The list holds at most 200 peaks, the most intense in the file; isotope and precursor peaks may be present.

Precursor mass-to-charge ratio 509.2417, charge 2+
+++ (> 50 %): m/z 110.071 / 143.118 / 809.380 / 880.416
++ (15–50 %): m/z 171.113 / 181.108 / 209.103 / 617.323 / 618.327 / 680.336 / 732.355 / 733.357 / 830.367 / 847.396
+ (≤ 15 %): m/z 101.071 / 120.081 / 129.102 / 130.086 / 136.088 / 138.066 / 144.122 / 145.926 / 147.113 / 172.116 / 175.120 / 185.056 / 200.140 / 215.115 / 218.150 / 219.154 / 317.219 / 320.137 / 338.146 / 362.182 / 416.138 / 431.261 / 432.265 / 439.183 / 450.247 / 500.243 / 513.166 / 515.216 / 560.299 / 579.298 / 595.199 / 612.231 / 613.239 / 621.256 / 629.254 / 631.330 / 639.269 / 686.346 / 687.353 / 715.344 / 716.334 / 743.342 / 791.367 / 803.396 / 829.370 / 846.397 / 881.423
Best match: HAETEAFGR 0.99
Mods: none
Molecular formula: C43H64N14O15
Mass error: +1.3 ppm
Matched intensity: 45%
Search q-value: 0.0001
From protein: Mannan polymerase II complex ANP1 subunit (ANP1, P32629)
Residues: 327-335
Species: Saccharomyces cerevisiae
Residues the ladder does not order: T4-E5, F7-G8
Matched peaks: H immonium = 110.071 | F immonium = 120.081 | y1 = 175.120 | a2 = 181.108 | b2 = 209.103 | y2-NH3 = 215.115 | b6++ = 320.137 | b3 = 338.146 | y3-NH3 = 362.182 | y4 = 450.247 | b6 = 639.269 | y6 = 680.336 | y7-H2O = 791.367 | y7 = 809.380 | y8 = 880.416 | y8 isotope = 881.423

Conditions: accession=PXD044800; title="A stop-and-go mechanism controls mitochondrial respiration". Biological source: Saccharomyces cerevisiae. The sample: material: mitochondria. Proteins were digested with trypsin. The mass spectrometer used for acquisition was Orbitrap Exploris 480.